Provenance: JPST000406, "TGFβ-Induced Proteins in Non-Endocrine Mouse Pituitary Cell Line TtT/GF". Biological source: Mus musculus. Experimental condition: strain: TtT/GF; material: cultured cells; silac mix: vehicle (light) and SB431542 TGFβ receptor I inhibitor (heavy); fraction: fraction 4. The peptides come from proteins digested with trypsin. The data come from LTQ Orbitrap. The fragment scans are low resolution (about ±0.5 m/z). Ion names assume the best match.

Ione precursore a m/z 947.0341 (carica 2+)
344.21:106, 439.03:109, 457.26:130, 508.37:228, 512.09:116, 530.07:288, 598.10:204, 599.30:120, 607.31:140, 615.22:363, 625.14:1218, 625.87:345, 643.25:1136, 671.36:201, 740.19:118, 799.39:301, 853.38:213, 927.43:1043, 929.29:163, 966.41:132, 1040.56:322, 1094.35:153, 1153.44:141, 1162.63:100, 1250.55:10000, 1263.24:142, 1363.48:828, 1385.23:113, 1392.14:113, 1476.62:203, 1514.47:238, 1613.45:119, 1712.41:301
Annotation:
ion	m/z
y4	508.37
b4-H2O	512.09
b4	530.07
a5	615.22
b5-H2O	625.14
y10++	625.87
b5	643.25
y5	671.36
y6	799.39
b7	853.38
y7	927.43
b8	966.41
y8	1040.56
y10	1250.55
y11	1363.48
y12	1476.62
b12	1514.47
Candidate: WTELLPLIQQYEVVR[+6.0201], 0.99
Theoretical neutral mass: 1892.0503 Da
Explained intensity: 88%
Cleavages seen: 9 of 14
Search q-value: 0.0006
Protein match: Ribonuclease inhibitor (Rnh1, Q91VI7)
Protein positions: 15-29
Taxon: Mus musculus